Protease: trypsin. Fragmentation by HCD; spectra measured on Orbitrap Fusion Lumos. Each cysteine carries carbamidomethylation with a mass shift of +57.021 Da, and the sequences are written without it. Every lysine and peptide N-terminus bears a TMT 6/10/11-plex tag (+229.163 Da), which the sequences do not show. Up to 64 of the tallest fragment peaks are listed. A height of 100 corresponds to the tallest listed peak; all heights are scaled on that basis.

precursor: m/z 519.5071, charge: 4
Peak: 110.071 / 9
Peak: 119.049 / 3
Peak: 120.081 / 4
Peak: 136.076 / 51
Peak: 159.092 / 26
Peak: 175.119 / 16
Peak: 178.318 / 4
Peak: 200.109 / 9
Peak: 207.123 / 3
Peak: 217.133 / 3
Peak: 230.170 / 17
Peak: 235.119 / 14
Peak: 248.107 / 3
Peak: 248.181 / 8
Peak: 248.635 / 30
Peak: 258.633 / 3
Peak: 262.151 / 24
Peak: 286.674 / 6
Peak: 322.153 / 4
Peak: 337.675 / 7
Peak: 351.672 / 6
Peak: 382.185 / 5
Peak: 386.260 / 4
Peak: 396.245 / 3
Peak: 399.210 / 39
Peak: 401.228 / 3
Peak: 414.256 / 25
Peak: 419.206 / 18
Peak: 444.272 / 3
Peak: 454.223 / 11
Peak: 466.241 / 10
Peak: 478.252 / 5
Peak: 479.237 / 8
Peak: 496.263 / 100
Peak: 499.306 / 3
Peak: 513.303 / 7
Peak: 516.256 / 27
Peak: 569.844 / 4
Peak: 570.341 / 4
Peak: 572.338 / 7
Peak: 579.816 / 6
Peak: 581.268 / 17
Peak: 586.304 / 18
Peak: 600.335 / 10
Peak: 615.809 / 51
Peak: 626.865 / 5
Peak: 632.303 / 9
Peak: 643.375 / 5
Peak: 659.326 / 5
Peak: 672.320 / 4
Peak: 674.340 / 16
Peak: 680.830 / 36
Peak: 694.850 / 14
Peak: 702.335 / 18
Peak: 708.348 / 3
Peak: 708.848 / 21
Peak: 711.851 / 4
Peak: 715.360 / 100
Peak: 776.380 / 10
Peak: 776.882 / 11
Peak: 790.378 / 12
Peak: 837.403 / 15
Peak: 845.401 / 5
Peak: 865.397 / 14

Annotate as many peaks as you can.
y1 at 175.12 | y2 at 262.15 | y3 at 399.21 | y3^2 at 200.11 | y4 at 496.26 | y4^2 at 248.64 | y5 at 659.33 | y6 at 845.40 | y9^2 at 632.30 | y10^2 at 680.83 | y10^3 at 454.22 | b2 at 414.26 | b3 at 600.34 | b4 at 715.36 | b8^2 at 615.81 | b9^2 at 708.85 | b10^2 at 790.38 | y3-NH3 at 382.19 | y4-H2O at 478.25 | y4-NH3 at 479.24 | y10-NH3^2 at 672.32 | b2-H2O at 396.25 | a2 at 386.26 | a3 at 572.34 | internal-PH-CO at 207.12 | internal-PH at 235.12 | internal-PHS at 322.15 | internal-PFR at 401.23 | internal-FRD at 419.21 | internal-DPFR at 516.26 | internal-PFRDW at 702.34 | internal-PFRDWY at 865.40 | imm(H) at 110.07 | imm(F) at 120.08 | imm(Y) at 136.08 | imm(W) at 159.09 | intact tag at 230.17

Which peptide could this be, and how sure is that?
PSWDPFRDWYPHSR (99%)

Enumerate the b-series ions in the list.
b2, b3, b4, b8, b9 and b10.

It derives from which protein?
Heat shock protein beta-1 (HSPB1, P04792), residues 14 to 27.

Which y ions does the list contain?
y1, y2, y3, y4, y5, y6, y9 and y10.